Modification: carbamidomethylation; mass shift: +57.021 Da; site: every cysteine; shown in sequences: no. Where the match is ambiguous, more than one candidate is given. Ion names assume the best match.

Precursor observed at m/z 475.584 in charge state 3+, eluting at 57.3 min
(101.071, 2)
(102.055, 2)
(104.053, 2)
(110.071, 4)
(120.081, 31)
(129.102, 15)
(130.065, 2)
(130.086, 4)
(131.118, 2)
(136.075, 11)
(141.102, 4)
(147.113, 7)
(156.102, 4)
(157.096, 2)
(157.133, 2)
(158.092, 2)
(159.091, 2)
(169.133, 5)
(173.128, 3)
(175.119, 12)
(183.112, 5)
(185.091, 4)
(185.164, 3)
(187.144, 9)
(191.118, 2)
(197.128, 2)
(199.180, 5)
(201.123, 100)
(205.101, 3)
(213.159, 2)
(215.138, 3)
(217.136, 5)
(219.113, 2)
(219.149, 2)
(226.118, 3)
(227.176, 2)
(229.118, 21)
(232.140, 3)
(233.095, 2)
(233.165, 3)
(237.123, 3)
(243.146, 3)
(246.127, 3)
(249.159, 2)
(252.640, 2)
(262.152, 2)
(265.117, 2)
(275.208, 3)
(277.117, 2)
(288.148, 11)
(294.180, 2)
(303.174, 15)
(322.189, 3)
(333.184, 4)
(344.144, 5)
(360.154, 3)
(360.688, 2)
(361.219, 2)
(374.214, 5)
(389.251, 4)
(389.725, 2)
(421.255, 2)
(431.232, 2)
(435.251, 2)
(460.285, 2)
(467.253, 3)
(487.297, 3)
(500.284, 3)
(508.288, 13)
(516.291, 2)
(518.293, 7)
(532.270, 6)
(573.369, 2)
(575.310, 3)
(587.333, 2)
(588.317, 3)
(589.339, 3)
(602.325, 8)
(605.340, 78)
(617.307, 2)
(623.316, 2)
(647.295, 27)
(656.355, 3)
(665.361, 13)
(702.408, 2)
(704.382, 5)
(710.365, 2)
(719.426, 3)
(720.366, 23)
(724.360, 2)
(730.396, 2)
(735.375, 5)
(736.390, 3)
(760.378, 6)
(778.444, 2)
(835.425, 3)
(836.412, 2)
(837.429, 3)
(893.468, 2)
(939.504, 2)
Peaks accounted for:
m/z 147.113: y1
m/z 275.208: y2
m/z 389.251: y3
m/z 518.293: y4
m/z 665.361: y5
m/z 333.184: y5++
m/z 778.444: y6
m/z 389.725: y6++
m/z 893.468: y7
m/z 288.148: b2
m/z 532.270: b4
m/z 647.295: b5
m/z 760.378: b6
m/z 129.102: y1-H2O
m/z 130.086: y1-NH3
m/z 500.284: y4-H2O
m/z 360.154: internal PFD
m/z 102.055: Imm-E
m/z 104.053: Imm-M
m/z 120.081: Imm-F
Hits:
  RMPFDLFENKK [0.99]
Mods: none | Explained intensity: 24% | Bonds covered: 8 of 10 | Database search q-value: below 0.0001 | Organism: Nasonia vitripennis | Order taken from the database: R1-M2, P3-F4
Another precursor seems to contribute: DIDPSVFR, 2+, precursor 474.74. Ions: y1 175.119, b2 229.118, y2 322.189, b3 344.144, y3 421.255, y4 508.288, y5 605.340, y6 720.366

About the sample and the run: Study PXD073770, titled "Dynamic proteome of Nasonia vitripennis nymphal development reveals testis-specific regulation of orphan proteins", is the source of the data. Organism: Nasonia vitripennis. Digestion: trypsin. Acquisition instrument: Q Exactive HF.